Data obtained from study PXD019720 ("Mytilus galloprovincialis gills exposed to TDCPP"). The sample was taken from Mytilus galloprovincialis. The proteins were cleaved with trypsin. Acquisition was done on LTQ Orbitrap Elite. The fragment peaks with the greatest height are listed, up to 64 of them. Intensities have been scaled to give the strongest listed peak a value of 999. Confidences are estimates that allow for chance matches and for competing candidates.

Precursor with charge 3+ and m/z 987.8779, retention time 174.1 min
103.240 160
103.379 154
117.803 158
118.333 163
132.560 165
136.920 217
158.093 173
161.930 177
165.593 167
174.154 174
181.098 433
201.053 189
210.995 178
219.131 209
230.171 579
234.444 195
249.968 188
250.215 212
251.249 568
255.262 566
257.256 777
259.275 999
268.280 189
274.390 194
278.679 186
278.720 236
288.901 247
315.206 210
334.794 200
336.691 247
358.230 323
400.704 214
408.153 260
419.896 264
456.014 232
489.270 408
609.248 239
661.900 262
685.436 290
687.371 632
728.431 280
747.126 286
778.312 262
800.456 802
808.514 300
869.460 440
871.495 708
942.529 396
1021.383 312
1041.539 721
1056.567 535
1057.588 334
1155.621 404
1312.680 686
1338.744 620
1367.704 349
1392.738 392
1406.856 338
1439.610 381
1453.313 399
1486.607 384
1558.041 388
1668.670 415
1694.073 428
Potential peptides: {"[TMT6plex]-QMPTIAANQQPTIAIITANYSEK[TMT6plex]": "99%"}
Chemical formula: C125[13C]8H219N31[15N]2O40S
Theoretical neutral mass: 2960.6047 Da
Mass error: +2.4 ppm
Explained intensity: 31%
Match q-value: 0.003
Organism: Mytilus galloprovincialis
Precursor neutral mass: 2960.612 Da
Residues the ladder does not order: P3-T4, P11-I13, A14-I16, T17-A18, N19-K23
Matched peaks: intact tag at 230.171, b1 at 358.230, b2 at 489.270, b4 at 687.371, b5 at 800.456, y5 at 869.460, b6 at 871.495, b7 at 942.529, y7 at 1041.539, b8 at 1056.567, b10 at 1312.680, y10 at 1338.744